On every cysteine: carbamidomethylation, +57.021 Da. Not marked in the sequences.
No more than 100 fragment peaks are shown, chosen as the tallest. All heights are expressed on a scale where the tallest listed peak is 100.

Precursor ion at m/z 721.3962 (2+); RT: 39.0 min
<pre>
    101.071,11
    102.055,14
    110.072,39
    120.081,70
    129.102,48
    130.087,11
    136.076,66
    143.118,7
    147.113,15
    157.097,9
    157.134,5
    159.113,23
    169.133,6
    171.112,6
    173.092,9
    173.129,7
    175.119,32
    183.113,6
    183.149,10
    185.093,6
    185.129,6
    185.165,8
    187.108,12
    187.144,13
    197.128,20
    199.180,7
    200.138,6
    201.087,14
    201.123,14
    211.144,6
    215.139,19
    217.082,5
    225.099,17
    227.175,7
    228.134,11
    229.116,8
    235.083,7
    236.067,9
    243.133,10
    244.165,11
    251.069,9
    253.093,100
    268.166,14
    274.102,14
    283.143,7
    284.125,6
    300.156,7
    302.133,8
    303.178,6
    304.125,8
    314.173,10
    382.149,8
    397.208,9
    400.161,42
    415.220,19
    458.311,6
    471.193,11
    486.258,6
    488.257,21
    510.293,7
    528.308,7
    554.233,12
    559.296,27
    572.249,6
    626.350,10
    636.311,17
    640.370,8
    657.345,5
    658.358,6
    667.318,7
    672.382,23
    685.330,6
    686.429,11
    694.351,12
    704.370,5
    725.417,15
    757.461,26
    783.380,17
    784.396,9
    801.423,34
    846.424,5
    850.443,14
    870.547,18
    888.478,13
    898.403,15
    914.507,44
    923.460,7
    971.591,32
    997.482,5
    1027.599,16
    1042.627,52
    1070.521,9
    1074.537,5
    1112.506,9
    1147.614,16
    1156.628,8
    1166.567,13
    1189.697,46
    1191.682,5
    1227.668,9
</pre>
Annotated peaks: y1 at 175.119, y4 at 458.311, y6 at 686.429, y7 at 757.461, y8 at 870.547, y9 at 971.591, y10 at 1042.627, y11 at 1189.697, b2 at 253.093, b3 at 400.161, b4 at 471.193, b5 at 572.249, b6 at 685.330, b2-H2O at 235.083, b3-H2O at 382.149, b5-H2O at 554.233, b6-H2O at 667.318, a2 at 225.099, internal AVE at 300.156, immonium E at 102.055, immonium H at 110.072, immonium F at 120.081
Peptide matches: {"DHFATLAVEAVLR": 0.99}
Chemical formula: C65H104N18O19; Precursor error: +3.7 ppm; Explained intensity: 37%; Bond coverage: 8 of 12; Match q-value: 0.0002; Observed mass: 1440.778 Da; Order not fixed by the main ion series: D1-H2, V8-E9, A10-L12

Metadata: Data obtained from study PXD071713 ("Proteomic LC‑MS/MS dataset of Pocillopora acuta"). The specimen is from Pocillopora acuta. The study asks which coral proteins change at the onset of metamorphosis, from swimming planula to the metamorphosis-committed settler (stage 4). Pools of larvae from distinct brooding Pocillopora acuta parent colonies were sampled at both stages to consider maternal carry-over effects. Sample details: material: whole larvae (pool of 10); time: planula larva. The sample was digested using trypsin. For these measurements the instrument was Q Exactive HF and fragmentation was done by HCD.